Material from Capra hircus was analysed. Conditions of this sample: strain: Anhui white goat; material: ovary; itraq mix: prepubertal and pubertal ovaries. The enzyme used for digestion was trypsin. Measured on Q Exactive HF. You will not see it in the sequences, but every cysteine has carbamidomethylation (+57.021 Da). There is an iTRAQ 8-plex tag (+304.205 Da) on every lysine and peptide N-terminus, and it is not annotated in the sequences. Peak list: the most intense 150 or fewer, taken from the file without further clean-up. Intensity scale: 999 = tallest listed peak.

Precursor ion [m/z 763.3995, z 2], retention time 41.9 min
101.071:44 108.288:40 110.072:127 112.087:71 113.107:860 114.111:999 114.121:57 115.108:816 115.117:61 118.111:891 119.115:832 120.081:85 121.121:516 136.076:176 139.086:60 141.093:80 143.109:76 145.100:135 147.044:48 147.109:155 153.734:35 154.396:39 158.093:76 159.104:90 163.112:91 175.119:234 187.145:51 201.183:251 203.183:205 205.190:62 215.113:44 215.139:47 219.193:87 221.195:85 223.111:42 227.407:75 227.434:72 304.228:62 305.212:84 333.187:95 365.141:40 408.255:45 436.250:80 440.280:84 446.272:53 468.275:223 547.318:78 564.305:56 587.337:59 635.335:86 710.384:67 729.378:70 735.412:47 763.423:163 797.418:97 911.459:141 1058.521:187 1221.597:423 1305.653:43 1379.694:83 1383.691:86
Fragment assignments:
- reporter, 114.111
- reporter, 118.111
- reporter, 113.107
- reporter, 119.115
- reporter, 115.108
- reporter, 121.121
- y1+, 175.119
- b1+, 468.275
- y9+, 1058.521
- imm(Y), 136.076
- y8+, 911.459
- y7+, 797.418
- y3+, 333.187
- cleaved tag, 305.212
- a1+, 440.280
- y5+, 547.318
- y1-NH3+, 158.093
- imm(R-NH3), 112.087
- b3+, 729.378
- y6+, 710.384
- reporter, 115.117
- a2+, 587.337
- reporter, 114.121
- y4+, 446.272
- y2-NH3+, 215.113
Peptide call: YFNSYTLTGR - 99%
Molecular formula: C63[13C]7H104N17[15N]O20; Calculated mass: 1524.7879 Da; Precursor error: -2.3 ppm; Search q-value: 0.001